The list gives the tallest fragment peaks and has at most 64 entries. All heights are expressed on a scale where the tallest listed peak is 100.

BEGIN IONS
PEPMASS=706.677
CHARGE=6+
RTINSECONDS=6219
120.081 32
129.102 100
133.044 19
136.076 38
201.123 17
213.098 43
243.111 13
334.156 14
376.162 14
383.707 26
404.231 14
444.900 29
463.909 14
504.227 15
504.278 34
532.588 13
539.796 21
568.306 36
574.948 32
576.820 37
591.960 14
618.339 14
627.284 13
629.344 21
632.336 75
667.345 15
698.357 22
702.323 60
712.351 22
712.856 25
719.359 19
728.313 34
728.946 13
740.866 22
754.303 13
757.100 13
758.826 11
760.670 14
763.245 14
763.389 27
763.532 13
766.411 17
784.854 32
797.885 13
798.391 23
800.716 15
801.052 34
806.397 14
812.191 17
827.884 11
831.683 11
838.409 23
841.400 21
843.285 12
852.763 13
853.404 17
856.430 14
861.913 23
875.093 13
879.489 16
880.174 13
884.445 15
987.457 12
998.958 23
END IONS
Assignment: MREIVHLQAGQC[Carbamidomethyl]GNQIGAKFWEIISDEHGIDPTGAYHG
Confidence: 0.50
Other contenders: MREIVHIQAGQC[Carbamidomethyl]GNQIGAKFWEIISDEHGIDPTGAYHG (0.50)
These differ only by I and L, which have the same mass.
Peak identities under the best match: 632.336 b11++ | 702.323 y7+ | 213.098 y2+ | 136.076 imm Y | 568.306 b10++ | 728.313 y14++ | 504.278 b8++ | 801.052 y22+++ isotope | 120.081 imm F | 574.948 b15+++ | 784.854 y15++ | 383.707 b6++ | 712.856 b12++ isotope | 838.409 y23+++ | 798.391 b14++ isotope | 861.913 b15++ | 998.958 y18++ | 712.351 b12++ | 740.866 b13++ | 841.400 y16++ | 539.796 b9++ | 629.344 b5+ | 133.044 imm C(cam) | 201.123 IS internal | 853.404 b15-NH3++ | 766.411 b6+ | 879.489 b7+ | 504.227 y5+ | 800.716 y22+++ | 404.231 GAKF internal | 334.156 FW internal | 376.162 y3+ | 797.885 b14++ | 243.111 NQ internal | 627.284 y12++ | 987.457 y10+

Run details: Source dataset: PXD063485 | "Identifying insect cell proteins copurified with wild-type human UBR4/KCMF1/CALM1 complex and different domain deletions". The sample derives from Trichoplusia ni. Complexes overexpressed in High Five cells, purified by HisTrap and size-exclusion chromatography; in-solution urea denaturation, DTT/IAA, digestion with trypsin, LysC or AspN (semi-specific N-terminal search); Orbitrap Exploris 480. Conditions of this sample: strain: High Five cells; material: purified recombinant human UBR4/KCMF1/CALM1 complex with copurified insect proteins; extract: HisTrap affinity and size-exclusion purification. Peptides were produced with Asp-N as the protease. The peptide ions were fragmented by HCD; the mass spectrometer was Orbitrap Exploris 480.